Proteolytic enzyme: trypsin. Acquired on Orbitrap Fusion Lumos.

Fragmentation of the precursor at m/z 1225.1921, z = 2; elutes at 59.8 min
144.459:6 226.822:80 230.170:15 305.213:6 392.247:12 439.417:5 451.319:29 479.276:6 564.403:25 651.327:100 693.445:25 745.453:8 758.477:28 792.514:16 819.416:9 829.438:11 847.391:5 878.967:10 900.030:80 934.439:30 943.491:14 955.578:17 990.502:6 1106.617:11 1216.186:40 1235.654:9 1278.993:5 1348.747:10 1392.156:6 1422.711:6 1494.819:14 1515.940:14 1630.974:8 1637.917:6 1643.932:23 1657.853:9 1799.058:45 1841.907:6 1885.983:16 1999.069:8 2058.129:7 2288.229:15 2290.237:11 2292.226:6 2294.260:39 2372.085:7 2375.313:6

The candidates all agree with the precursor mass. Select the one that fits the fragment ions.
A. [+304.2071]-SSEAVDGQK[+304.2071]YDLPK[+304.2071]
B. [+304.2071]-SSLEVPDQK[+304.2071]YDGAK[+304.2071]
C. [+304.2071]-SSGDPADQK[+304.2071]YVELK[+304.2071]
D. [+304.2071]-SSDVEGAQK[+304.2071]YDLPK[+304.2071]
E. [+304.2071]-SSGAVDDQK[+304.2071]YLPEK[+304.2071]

Chosen: C ([+304.2071]-SSGDPADQK[+304.2071]YVELK[+304.2071]).

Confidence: firm
Peaks accounted for: 305.213 whole tag, 392.247 b1, 451.319 y1, 479.276 b2, 564.403 y2, 651.327 b4, 693.445 y3, 758.477 y7 2+, 792.514 y4, 819.416 b6, 829.438 b10 2+, 878.967 b11 2+, 900.030 y10 2+, 934.439 b7, 943.491 b12 2+, 955.578 y5, 1216.186 precursor-H2O 2+, 1494.819 b9, 1515.940 y7, 1630.974 y8, 1657.853 b10, 1799.058 y10, 1885.983 b12, 1999.069 b13, 2058.129 y13